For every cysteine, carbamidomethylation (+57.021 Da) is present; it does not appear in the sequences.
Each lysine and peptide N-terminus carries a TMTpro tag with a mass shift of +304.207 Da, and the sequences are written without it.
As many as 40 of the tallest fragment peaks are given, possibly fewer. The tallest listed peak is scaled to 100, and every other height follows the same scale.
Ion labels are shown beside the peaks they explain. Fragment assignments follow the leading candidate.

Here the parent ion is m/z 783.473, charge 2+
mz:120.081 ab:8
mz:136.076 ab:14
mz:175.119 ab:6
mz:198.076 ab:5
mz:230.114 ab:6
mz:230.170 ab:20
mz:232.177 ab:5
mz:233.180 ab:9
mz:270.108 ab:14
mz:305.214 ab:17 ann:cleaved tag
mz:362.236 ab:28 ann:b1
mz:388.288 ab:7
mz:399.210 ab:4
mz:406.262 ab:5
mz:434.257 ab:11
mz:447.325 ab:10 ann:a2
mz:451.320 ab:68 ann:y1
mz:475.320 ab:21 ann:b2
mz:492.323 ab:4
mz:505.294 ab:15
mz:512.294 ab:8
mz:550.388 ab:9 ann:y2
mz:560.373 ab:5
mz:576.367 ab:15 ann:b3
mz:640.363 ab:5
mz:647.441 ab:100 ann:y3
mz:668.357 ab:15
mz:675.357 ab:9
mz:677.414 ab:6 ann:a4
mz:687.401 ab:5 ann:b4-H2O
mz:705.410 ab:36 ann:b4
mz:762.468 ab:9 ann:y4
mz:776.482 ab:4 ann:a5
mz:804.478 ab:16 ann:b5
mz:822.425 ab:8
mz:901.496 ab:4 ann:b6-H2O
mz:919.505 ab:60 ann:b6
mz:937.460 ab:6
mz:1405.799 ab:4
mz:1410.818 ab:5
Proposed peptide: GLTEVDPVK (confidence 99%)
Mods: only the fixed ones
Formula: C58[13C]14H122N12[15N]4O21
Theoretical neutral mass: 1564.9322 Da

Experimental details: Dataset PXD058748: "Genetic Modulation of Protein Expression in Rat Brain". The sample was prepared from Rattus norvegicus. Digestion was done with trypsin. Fragmentation: HCD; instrument: Orbitrap Fusion.